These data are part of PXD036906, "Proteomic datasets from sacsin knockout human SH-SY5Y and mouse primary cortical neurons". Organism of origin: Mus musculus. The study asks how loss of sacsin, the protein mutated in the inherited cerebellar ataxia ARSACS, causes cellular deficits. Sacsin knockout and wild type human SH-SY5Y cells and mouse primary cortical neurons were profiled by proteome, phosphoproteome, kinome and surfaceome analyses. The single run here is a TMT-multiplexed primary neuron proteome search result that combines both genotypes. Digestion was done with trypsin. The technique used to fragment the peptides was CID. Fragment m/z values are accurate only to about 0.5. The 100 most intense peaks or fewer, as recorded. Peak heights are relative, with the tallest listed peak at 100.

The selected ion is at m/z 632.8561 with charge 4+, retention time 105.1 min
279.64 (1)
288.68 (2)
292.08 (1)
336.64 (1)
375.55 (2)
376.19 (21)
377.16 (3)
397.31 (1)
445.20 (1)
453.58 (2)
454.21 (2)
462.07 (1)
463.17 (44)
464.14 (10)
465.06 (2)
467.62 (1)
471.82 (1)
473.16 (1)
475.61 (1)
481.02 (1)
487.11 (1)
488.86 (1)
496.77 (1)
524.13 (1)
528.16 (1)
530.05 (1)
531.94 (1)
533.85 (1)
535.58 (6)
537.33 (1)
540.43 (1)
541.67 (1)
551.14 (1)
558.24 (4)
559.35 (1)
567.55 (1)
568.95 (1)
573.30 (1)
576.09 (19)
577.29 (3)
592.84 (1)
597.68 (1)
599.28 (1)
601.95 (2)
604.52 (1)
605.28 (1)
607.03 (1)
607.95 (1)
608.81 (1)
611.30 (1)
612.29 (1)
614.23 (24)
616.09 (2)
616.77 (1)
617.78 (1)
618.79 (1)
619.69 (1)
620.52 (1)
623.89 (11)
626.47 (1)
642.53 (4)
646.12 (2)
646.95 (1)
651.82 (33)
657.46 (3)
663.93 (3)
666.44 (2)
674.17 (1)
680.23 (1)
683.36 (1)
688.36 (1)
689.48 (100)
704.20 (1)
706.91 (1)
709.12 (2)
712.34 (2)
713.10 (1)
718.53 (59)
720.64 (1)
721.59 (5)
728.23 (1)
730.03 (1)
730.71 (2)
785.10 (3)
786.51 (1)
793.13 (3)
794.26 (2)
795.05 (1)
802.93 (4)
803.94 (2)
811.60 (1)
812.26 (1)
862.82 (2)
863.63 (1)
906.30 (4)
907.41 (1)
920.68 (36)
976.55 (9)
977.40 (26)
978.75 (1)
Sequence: (+229.16)-ASYLEIYQEEIRDLLSK(+229.16), confident, 99%
Elemental formula: C109[13C]8H188N24[15N]2O35
Monoisotopic mass: 2527.3940 Da
Precursor mass error: +0.5 ppm
Precursor neutral mass: 2527.395 Da
Annotation:
| m/z | ion |
|---|---|
| 288.68 | y3++ |
| 376.19 | y1+ |
| 377.16 | y1+ 13C |
| 463.17 | y2+ |
| 464.14 | y2+ 13C |
| 558.24 | y3-H2O+ |
| 559.35 | y3-H2O+ 13C |
| 576.09 | y3+ |
| 577.29 | y3+ 13C |
| 646.12 | b4-H2O+ |
| 646.95 | b4-H2O+ 13C |
| 666.44 | y9++ |
| 689.48 | y4+ |
| 793.13 | b5+ |
| 794.26 | b5+ 13C |
| 802.93 | y11-H2O++ |
| 906.30 | b6+ |
| 907.41 | b6+ 13C |
| 920.68 | b13++ |
| 977.40 | b14++ |